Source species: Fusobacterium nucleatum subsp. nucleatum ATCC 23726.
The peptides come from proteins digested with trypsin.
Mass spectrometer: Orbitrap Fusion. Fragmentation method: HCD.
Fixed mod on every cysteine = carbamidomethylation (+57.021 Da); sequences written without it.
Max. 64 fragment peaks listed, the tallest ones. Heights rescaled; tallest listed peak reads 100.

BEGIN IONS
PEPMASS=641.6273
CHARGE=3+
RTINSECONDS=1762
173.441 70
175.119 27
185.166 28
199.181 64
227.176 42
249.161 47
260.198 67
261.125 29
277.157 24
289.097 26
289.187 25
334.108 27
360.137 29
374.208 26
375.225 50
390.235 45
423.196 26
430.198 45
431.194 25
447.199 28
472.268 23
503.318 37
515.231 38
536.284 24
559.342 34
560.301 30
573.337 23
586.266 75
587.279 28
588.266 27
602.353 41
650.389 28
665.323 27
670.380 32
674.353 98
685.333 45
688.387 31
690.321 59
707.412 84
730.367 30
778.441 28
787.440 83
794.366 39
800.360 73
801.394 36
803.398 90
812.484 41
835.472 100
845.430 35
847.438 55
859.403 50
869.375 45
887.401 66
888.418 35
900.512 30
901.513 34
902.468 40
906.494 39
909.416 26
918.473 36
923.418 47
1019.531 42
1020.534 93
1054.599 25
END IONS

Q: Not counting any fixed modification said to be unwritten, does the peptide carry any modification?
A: Affirmative: oxidation on M14.

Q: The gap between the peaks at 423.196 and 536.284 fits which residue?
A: A difference of 113.088 is observed; it matches leucine or isoleucine (L/I), residue mass 113.084.

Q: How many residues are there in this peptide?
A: The peptide is 16 residues long.

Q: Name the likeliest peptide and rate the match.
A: NREDAVDSLEEELM(+15.99)EK (prob. 99%)

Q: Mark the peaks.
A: 423.196 [y3]; 515.231 [b4]; 536.284 [y4]; 586.266 [b5]; 665.323 [y5]; 685.333 [b6]; 730.367 [y6-CH4SO]; 794.366 [y6]; 800.360 [b7]; 859.403 [a8]; 869.375 [b8-H2O]; 887.401 [b8]; 923.418 [y7]

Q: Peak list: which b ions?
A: b4, b5, b6, b7 and b8.

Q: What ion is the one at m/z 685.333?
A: The peak at m/z 685.333 belongs to b6, i.e. the first 6 residues (NREDAV), charge 1+.